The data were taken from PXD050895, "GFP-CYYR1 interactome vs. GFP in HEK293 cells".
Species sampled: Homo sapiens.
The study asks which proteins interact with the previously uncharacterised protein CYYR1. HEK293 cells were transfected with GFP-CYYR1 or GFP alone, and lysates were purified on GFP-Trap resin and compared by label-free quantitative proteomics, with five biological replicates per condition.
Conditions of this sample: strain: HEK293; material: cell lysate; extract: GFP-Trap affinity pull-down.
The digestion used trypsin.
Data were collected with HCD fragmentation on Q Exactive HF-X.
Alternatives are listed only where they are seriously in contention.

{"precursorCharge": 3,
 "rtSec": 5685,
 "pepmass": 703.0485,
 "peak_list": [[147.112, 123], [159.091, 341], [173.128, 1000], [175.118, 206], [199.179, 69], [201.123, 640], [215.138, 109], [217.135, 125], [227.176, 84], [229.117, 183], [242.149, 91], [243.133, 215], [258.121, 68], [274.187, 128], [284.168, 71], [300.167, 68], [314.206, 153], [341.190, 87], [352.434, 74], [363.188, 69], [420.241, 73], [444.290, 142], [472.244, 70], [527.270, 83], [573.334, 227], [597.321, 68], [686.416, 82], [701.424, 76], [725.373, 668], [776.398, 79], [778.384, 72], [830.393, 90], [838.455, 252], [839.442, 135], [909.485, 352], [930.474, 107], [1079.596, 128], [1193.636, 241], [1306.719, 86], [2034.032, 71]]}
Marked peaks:
147.112	y1
284.168	y2
341.190	y3
527.270	y4
725.373	y6
363.188	y6^2
838.455	y7
909.485	y8
1079.596	y10
1193.636	y11
597.321	y11^2
1306.719	y12
201.123	b2
314.206	b3
173.128	a2
199.179	int(LL-CO)
215.138	int(LE-CO)
227.176	int(LL)
242.149	int(GLA)
243.133	int(LE)
258.121	int(AW)
300.167	int(WL)
159.091	Imm-W
Ranked matches:
* SLLETAWLNGLALPTWGHK, 99%
Error: -1.2 ppm; Bonds covered: 12 of 18; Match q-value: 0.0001; From protein: Uncharacterized protein C15orf39 (C15orf39, Q6ZRI6); Protein's organism: Homo sapiens; Order taken from the database: S1-L2, E4-W7, G10-L11, P14-T15